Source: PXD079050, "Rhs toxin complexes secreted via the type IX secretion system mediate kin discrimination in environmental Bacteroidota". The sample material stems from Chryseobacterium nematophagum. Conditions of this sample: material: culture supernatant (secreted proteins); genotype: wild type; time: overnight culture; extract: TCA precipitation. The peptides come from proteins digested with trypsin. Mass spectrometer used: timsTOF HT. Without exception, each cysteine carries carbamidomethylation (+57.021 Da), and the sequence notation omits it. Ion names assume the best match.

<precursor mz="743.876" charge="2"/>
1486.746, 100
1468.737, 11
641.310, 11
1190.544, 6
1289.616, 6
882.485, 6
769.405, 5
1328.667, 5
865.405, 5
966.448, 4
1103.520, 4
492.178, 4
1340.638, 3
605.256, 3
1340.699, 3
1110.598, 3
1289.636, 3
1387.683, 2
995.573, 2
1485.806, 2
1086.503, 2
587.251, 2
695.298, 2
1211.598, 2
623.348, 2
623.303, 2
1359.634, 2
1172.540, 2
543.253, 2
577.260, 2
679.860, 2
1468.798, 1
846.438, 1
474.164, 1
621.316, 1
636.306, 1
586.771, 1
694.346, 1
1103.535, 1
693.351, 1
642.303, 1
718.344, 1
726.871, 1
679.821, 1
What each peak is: 641.310 is y_5; 769.405 is y_6; 882.485 is y_7; 995.573 is y_8; 1110.598 is y_9; 621.316 is y_10++; 1328.667 is y_11; 693.351 is y_12++; 492.178 is b_5; 605.256 is b_6; 718.344 is b_7; 846.438 is b_8; 1211.598 is b_11; 1340.638 is b_12; 623.303 is y_5-H2O; 474.164 is b_5-H2O; 587.251 is b_6-H2O; 1486.746 is prec
Suggested sequence: TGSMDILKPMHEK
Match probability: 99%
Modified residues: none
Theoretical neutral mass: 1485.7320 Da
Backbone bonds with an ion: 10 of 12
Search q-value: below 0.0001